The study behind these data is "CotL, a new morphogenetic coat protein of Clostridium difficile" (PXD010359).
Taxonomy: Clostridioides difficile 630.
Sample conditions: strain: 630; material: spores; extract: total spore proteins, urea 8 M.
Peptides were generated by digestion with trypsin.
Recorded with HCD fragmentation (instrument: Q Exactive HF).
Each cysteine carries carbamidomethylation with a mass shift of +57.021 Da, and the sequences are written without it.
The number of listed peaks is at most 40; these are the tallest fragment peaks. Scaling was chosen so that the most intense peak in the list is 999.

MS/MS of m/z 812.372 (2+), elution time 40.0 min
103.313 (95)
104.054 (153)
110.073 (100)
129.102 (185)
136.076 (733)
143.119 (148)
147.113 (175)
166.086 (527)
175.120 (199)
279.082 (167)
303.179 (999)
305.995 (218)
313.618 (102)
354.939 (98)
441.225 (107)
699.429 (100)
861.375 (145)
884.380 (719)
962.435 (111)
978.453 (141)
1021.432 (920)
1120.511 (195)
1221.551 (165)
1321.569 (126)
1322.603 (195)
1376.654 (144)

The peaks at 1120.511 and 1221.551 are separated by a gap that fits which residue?
gap=101.040; residue=threonine (T); residue mass=101.048

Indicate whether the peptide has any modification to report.
Yes, it has deamidation on N11.

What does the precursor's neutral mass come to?
Multiplying (m/z − 1.00728) by 2 gives a neutral mass of 1622.729 Da.

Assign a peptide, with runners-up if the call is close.
GLMTTVHSYTN(+0.98)DQR, 0.85

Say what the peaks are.
y1 = 175.12; y2 = 303.18; y7 = 884.38; y8 = 1021.43; y9 = 1120.51; y10 = 1221.55; y11 = 1322.60; b12 = 1321.57; a2 = 143.12; M immonium = 104.05; H immonium = 110.07; Y immonium = 136.08

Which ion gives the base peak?
For m/z 303.179, the assignment is y2: the last 2 residues (QR), charge 1+.

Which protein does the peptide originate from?
Glyceraldehyde-3-phosphate dehydrogenase (gapB, Q186X6), residues 176 to 189.

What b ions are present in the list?
b12.

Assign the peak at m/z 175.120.
m/z 175.120: y1, the last residue (R), charge 1+.